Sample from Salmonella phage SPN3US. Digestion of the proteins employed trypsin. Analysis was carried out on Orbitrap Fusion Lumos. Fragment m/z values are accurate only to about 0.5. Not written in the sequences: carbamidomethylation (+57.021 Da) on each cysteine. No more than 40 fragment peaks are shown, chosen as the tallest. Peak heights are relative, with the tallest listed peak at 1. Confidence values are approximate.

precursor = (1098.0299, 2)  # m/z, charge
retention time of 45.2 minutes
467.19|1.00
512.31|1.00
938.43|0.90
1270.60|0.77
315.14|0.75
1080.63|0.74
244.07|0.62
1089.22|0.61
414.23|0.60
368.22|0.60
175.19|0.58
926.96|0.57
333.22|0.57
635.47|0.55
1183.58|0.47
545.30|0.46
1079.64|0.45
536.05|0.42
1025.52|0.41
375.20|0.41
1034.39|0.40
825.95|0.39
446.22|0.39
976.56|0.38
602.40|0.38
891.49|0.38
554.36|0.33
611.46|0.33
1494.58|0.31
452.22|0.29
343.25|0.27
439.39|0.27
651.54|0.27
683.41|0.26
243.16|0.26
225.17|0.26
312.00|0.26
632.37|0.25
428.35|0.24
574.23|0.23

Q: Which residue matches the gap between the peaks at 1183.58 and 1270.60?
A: The two peaks differ by 87.02; this matches serine (S), residue mass 87.03.

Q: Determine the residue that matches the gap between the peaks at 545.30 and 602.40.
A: Gap: 57.10 | Match: glycine (G) | Residue mass: 57.02

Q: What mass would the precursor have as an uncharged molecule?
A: Multiplying (m/z − 1.00728) by 2 gives a neutral mass of 2194.045 Da.

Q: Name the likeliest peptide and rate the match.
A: AGDVAMGVSHSGTSPETVHSLR (0.99)

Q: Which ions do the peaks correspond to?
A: y1 at 175.19 | b3 at 244.07 | a4 at 315.14 | b4 at 343.25 | y3 at 375.20 | b5 at 414.23 | y4 at 512.31 | b6 at 545.30 | a7 at 574.23 | b7 at 602.40 | y5 at 611.46 | b8-H2O at 683.41 | y16++ at 825.95 | y17++ at 891.49 | y18++ at 926.96 | y8 at 938.43 | y19++ at 976.56 | y9 at 1025.52 | parent-H2O++ at 1089.22 | y11 at 1183.58 | y12 at 1270.60 | y14 at 1494.58

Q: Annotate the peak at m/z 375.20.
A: m/z 375.20 is labelled y3, which refers to the last 3 residues (SLR), charge 1+.

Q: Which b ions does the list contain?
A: b3, b4, b5, b6 and b7.

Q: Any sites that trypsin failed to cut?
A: No, none.